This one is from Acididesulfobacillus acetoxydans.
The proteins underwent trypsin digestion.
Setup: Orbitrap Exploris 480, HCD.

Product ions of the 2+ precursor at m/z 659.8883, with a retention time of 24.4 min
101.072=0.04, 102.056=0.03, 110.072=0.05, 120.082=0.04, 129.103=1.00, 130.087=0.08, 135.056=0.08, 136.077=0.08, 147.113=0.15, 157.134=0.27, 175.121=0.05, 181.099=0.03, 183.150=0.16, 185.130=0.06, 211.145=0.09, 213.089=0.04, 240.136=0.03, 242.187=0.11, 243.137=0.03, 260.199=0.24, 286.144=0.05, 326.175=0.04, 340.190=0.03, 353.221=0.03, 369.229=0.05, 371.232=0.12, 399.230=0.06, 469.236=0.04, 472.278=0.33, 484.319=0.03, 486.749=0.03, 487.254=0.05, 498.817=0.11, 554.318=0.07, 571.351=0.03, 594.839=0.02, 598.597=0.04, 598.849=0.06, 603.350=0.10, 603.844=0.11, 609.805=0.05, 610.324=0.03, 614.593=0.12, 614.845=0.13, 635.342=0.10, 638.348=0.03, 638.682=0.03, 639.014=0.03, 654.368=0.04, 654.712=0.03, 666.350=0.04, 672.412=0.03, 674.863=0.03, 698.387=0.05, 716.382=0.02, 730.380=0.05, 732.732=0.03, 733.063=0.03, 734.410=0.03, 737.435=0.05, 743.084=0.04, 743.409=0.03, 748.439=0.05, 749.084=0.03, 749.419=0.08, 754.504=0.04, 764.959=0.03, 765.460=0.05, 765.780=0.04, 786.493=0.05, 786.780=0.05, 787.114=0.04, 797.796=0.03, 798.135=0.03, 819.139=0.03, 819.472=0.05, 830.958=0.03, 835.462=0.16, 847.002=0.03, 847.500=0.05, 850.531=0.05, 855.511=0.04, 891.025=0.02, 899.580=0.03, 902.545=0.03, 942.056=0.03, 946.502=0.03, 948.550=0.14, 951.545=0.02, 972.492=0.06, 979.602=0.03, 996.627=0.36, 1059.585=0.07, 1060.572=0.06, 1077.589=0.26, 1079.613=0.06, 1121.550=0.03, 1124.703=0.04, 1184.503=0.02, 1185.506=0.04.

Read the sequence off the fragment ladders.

Precursor: m/z 659.8883; charge: 2+; neutral mass: 1317.762 Da.

Stepping through the y ions from the C-terminus, beginning from water plus a proton (19.018):
y1 147.113: +128.095 = K
y2 260.199: +113.086 = L/I
y4 472.278: +212.079 = a gap that may be D + P (this step gives no order)
y5 635.342: +163.064 = Y
y6 748.439: +113.097 = L/I
y7 835.462: +87.023 = S
y8 948.550: +113.088 = L/I
y9 1077.589: +129.039 = E
Going from the last y ion to the whole peptide (MH+): 241.18 = a gap that may be K + L/I (this step gives no order)

We read the b series from the N-terminus, starting from a proton (1.007):
b2 242.187: +241.180 = a gap that may be K + L/I (this step gives no order)
b3 371.232: +129.045 = E
b4 484.319: +113.087 = L/I
b5 571.351: +87.032 = S
b7 847.500: +276.149 = a gap that may be L/I + Y (this step gives no order)
b9 1059.585: +212.085 = a gap that may be D + P (this step gives no order)
What remains between the final b ion and the whole peptide (MH+, less water)? 241.17 = a gap that may be K + L/I (this step gives no order)

Combined: {241.180}ELSLY{212.085}LK. These steps give only the mass of each gap. Any L could be I.

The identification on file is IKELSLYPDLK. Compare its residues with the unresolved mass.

IK accounts for the 241.180 gap (calc. 241.179).
PD accounts for the 212.085 gap (calc. 212.080).
Total: 1317.754 Da calculated, 1317.762 Da from the precursor.

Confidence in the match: 0.99
Peak annotations: 147.113 is y1+; 260.199 is y2+; 472.278 is y4+; 635.342 is y5+; 748.439 is y6+; 835.462 is y7+; 948.550 is y8+; 1077.589 is y9+; 603.350 is y10++; 242.187 is b2+; 371.232 is b3+; 484.319 is b4+; 571.351 is b5+; 847.500 is b7+; 1059.585 is b9+; 129.103 is y1-H2O+; 130.087 is y1-NH3+; 1060.572 is y9-NH3+; 594.839 is y10-NH3++; 353.221 is b3-H2O+; 554.318 is b5-NH3+; 326.175 is int PDL; 102.056 is imm. E; 136.077 is imm. Y